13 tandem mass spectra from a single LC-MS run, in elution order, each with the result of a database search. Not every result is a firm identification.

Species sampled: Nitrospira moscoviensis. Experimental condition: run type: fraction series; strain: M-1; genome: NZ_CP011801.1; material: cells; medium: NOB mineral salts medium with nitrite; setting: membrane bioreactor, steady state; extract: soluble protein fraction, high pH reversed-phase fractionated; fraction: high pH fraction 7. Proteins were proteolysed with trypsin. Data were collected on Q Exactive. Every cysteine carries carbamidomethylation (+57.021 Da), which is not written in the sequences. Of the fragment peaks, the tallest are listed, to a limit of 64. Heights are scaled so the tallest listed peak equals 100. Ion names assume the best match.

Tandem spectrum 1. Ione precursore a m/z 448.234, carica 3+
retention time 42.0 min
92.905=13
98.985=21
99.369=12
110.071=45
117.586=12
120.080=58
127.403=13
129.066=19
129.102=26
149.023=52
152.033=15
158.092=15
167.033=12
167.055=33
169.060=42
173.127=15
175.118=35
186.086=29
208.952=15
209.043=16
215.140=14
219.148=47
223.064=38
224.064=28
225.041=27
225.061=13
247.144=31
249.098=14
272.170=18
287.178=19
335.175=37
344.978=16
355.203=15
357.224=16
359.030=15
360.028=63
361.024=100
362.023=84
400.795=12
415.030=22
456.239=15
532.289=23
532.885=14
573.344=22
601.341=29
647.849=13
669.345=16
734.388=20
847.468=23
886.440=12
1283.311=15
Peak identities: 175.118 y1 | 272.170 y2 | 532.289 y4 | 669.345 y5 | 335.175 y5(2+) | 456.239 y7(2+) | 186.086 b2 | 734.388 y6-CH4SO | 847.468 y7-CH4SO | 169.060 b2-NH3 | 158.092 a2 | 110.071 immonium H | 120.080 immonium F
Putative peptide: GQFVIEHIM[Oxidation]PR
P(correct): 99%

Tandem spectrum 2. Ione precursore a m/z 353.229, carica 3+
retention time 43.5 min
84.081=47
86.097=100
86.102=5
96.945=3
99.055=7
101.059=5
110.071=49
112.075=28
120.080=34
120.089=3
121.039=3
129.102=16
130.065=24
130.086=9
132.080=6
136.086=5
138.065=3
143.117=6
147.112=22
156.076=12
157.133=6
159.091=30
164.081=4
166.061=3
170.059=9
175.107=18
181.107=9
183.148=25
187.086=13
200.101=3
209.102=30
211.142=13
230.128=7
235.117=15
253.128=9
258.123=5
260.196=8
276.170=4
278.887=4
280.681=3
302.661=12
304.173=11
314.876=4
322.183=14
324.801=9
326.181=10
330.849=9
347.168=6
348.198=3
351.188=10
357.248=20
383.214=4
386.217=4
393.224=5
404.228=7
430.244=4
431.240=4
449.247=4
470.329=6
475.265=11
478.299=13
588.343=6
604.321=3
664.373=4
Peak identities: 147.112 y1 | 260.196 y2 | 357.248 y3 | 470.329 y4 | 276.170 b2 | 404.228 b3 | 475.265 b4 | 588.343 b5 | 129.102 y1-H2O | 130.086 y1-NH3 | 386.217 b3-H2O | 347.168 FQA internal | 84.081 immonium K-NH3 | 86.097 immonium L/I | 120.080 immonium F
Putative peptide: KFQAILPLK
P(correct): 99%

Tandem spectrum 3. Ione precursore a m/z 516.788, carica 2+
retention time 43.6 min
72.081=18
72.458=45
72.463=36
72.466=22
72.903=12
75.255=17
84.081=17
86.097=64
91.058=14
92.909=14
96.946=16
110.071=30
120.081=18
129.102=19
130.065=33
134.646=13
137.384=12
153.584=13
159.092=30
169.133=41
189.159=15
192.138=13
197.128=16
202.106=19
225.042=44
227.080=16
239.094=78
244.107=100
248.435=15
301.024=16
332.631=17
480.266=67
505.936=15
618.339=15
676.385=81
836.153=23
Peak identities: 480.266 y4 | 676.385 y6 | 244.107 b2 | 72.081 immonium V | 86.097 immonium L/I | 110.071 immonium H | 159.092 immonium W
Putative peptide: WGLPVPAHR
P(correct): 90%

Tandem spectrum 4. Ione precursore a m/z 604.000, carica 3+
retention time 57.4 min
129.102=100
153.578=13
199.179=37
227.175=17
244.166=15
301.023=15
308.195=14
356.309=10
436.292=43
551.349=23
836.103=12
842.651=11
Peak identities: 244.166 y2 | 551.349 y5 | 227.175 b2 | 436.292 y4-H2O | 199.179 a2 | 308.195 LPP internal
Putative peptide: LLM[Oxidation]PDHPAPSALPPLKP
P(correct): 60%
Not ruled out: something else, 40%

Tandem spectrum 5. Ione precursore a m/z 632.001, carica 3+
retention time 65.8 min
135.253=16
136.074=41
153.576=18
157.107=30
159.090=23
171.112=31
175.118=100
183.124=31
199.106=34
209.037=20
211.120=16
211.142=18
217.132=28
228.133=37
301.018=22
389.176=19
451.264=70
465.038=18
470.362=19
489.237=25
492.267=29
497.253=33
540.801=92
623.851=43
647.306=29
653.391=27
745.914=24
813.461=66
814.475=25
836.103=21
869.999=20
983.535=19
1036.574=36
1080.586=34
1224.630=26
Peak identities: 175.118 y1 | 497.253 y4 | 983.535 y8 | 492.267 y8(2+) | 1080.586 y9 | 540.801 y9(2+) | 1224.630 y11 | 228.133 b2 | 157.107 y1-H2O | 389.176 PFGS internal | 136.074 immonium Y
Putative peptide: LNPTPFGSPPYLIHANR
P(correct): 90%

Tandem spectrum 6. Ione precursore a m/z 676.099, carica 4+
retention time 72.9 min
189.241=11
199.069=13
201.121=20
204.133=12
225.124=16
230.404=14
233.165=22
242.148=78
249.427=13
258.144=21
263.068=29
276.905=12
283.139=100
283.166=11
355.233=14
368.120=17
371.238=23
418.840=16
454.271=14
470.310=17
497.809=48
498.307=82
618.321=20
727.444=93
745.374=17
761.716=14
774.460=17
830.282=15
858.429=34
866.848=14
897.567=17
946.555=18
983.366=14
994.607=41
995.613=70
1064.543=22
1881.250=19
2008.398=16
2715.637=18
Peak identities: 371.238 y3 | 774.460 y7 | 946.555 y9 | 618.321 y12(2+) | 201.121 b2 | 258.144 b3
Putative peptide: TVGIVGEHLTGAEMAAAM[Oxidation]TAAFGKPVR
P(correct): 50%
Not ruled out: TVGIVGEHLTGAEM[Oxidation]AAAMTAAFGKPVR, 5%; something else, 45%

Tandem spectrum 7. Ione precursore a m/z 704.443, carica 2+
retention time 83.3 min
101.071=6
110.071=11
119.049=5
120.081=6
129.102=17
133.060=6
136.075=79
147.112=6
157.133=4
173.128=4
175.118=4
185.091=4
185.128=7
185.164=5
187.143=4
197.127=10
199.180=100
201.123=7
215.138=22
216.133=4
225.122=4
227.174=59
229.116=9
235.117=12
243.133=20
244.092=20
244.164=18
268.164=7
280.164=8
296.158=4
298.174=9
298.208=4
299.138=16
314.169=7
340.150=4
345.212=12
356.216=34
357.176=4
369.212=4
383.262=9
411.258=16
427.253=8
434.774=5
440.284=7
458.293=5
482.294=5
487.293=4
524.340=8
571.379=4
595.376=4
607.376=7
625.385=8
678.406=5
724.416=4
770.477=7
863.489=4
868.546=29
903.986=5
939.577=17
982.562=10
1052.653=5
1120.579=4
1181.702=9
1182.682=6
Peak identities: 147.112 y1 | 244.164 y2 | 345.212 y3 | 458.293 y4 | 571.379 y5 | 868.546 y8 | 434.774 y8(2+) | 939.577 y9 | 1052.653 y10 | 1181.702 y11 | 227.174 b2 | 356.216 b3 | 724.416 b7 | 129.102 y1-H2O | 440.284 y4-H2O | 199.180 a2 | 157.133 IA-CO internal | 173.128 SL-CO internal | 185.091 PS internal | 185.128 IA internal | 187.143 LT-CO internal | 197.127 LT-H2O internal | 201.123 SL internal | 215.138 LT internal | 225.122 IE-H2O internal | 243.133 IE internal | 280.164 PSL-H2O internal | 296.158 EIA-H2O internal | 298.174 PSL internal | 314.169 EIA internal | 369.212 IAPS internal | 411.258 PSLI internal | 427.253 IEIA internal | 524.340 PSLIL internal | 625.385 PSLILT internal
Putative peptide: LIEIAPSLILTPK
P(correct): 99%

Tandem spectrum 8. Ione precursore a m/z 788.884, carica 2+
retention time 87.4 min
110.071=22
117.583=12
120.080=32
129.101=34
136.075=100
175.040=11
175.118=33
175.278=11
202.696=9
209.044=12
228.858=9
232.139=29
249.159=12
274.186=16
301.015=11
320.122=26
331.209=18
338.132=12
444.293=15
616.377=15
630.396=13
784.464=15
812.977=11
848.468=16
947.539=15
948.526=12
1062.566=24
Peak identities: 175.118 y1 | 232.139 y2 | 331.209 y3 | 444.293 y4 | 630.396 y6 | 848.468 y8 | 338.132 b3 | 784.464 y8-CH4SO | 320.122 b3-H2O | 136.075 immonium Y
Putative peptide: SSYLDYAM[Oxidation]SVIVGR
P(correct): 99%

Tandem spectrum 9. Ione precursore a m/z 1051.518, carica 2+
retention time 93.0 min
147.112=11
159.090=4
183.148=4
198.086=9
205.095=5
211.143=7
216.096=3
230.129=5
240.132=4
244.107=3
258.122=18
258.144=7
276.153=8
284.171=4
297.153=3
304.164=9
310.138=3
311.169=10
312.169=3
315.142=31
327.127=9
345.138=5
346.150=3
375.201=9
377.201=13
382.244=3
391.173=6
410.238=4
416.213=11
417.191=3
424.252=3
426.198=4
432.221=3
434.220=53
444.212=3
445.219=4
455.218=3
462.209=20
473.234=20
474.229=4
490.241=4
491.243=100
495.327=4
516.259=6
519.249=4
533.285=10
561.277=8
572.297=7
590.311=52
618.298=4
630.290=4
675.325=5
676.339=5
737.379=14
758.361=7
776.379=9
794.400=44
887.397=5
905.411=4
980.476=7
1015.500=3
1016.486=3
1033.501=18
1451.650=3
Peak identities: 147.112 y1 | 284.171 y2 | 676.339 y6 | 1451.650 y13 | 211.143 b2 | 424.252 b4 | 183.148 a2
Putative peptide: IPVNVQDMGIDLMSFSAHK
P(correct): 90%

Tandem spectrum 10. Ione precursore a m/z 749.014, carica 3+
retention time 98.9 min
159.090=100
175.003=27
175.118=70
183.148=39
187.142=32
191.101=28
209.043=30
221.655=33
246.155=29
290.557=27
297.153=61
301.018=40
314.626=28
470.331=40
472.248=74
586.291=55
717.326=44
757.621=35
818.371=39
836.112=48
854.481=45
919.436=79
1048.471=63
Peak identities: 175.118 y1 | 246.155 y2 | 472.248 y4 | 586.291 y5 | 717.326 y6 | 818.371 y7 | 919.436 y8 | 1048.471 y9 | 297.153 PAQ internal | 159.090 immonium W
Putative peptide: GLGEMNPAQLWETTMNPEAR
P(correct): 90%

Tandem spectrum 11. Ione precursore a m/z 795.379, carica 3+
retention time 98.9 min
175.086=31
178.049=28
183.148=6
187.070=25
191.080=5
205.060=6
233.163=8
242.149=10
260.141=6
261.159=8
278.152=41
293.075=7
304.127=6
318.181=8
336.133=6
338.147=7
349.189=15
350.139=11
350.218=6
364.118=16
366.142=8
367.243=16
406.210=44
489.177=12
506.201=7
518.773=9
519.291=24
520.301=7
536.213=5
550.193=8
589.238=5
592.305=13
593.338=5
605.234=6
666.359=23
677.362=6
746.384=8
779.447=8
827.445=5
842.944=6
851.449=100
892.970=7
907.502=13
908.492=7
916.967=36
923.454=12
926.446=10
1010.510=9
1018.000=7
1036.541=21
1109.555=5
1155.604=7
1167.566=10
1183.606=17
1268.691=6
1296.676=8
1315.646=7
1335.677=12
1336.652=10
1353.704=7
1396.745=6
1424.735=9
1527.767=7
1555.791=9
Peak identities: 278.152 y2 | 349.189 y3 | 406.210 y4 | 519.291 y5 | 666.359 y6 | 779.447 y7 | 907.502 y9 | 1109.555 y11 | 1335.677 y13 | 746.384 y14(2+) | 851.449 y16(2+) | 1018.000 y18(2+) | 187.070 b2 | 350.139 b3 | 536.213 b4 | 260.141 y2-H2O | 842.944 y16-NH3(2+) | 233.163 LF-CO internal | 242.149 GAL internal | 261.159 LF internal | 318.181 FLG internal | 367.243 PLR internal | 593.338 PLRPE internal
Putative peptide: ADYWM[Oxidation]PLRPESDGALFLGAMK
P(correct): 98%

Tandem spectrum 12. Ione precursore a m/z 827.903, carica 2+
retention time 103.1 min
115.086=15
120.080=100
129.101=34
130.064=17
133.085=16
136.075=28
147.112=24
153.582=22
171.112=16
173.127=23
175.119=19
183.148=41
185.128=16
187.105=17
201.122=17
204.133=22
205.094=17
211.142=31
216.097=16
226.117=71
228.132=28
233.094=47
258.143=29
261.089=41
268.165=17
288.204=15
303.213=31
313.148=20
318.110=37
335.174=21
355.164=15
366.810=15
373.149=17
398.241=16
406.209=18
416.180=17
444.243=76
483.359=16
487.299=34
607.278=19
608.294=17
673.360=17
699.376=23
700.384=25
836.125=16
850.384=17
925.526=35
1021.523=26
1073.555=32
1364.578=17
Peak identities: 147.112 y1 | 204.133 y2 | 335.174 y3 | 406.209 y4 | 261.089 b2 | 318.110 b3 | 129.101 y1-H2O | 187.105 y2-NH3 | 233.094 a2 | 120.080 immonium F
Putative peptide: MEGFGIAVIEAMAMGK
P(correct): 90%

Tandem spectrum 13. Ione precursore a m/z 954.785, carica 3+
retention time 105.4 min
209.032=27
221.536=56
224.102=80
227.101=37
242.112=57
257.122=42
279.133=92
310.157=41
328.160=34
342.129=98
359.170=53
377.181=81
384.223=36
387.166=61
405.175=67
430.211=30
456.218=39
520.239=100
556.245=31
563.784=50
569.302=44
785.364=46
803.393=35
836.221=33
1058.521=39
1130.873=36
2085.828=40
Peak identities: 279.133 y2 | 520.239 y5 | 257.122 b4 | 456.218 b6 | 569.302 b7 | 405.175 y4-H2O | 224.102 PGS-H2O internal | 242.112 PGS internal | 328.160 AAGQ internal | 342.129 PED internal | 384.223 AIQA internal | 430.211 AMNL internal
Putative peptide: GAAGQAIQAMNLMMGLPEDTGLTAPGSYP
P(correct): 60%
Not ruled out: something else, 40%